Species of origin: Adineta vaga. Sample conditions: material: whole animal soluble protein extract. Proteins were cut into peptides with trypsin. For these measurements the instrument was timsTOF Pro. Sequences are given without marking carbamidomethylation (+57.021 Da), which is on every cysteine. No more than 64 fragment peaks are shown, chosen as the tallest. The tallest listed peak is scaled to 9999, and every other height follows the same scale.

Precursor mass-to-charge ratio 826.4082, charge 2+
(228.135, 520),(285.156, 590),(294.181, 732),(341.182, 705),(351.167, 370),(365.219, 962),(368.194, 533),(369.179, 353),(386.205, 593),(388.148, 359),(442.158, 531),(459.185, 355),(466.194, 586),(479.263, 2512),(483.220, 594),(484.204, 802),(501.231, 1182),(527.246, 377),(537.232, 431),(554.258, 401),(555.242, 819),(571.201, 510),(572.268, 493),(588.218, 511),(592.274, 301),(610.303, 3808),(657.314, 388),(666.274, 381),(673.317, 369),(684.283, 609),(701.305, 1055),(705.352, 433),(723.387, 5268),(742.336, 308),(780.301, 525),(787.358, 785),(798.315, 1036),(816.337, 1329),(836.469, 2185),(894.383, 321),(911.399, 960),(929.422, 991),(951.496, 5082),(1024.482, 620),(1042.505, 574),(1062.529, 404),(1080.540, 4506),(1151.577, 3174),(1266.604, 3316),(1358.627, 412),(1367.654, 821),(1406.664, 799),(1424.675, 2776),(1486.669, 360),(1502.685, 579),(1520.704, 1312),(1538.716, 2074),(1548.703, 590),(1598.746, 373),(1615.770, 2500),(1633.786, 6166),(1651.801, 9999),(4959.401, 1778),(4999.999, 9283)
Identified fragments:
mz,ion
228.14,b(2)
285.16,b(3)
294.18,y(2)
365.22,y(3)
368.19,b(4)-H2O
369.18,b(4)-NH3
386.21,b(4)
388.15,int NGTD
479.26,y(4)
483.22,b(5)-H2O
484.20,b(5)-NH3
501.23,b(5)
554.26,b(6)-H2O
555.24,b(6)-NH3
572.27,b(6)
610.30,y(5)
673.32,a(7)
684.28,b(7)-NH3
701.31,b(7)
723.39,y(6)
816.34,b(8)
836.47,y(7)
929.42,b(9)
951.50,y(8)
1042.51,b(10)
1062.53,y(9)-H2O
1080.54,y(9)
1151.58,y(10)
1266.60,y(11)
1358.63,b(13)
1367.65,y(12)
1406.66,y(13)-H2O
1424.68,y(13)
1520.70,y(14)-H2O
1538.72,y(14)
1651.80,p
Rank 1: LNGTDAEDILMNAFK
Reliability: almost certain, 99%
PTMs: none; Chemical formula: C71H114N18O25S; Explained intensity: 66%; Bonds covered: 13 of 14; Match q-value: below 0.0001; Measured neutral mass: 1650.802 Da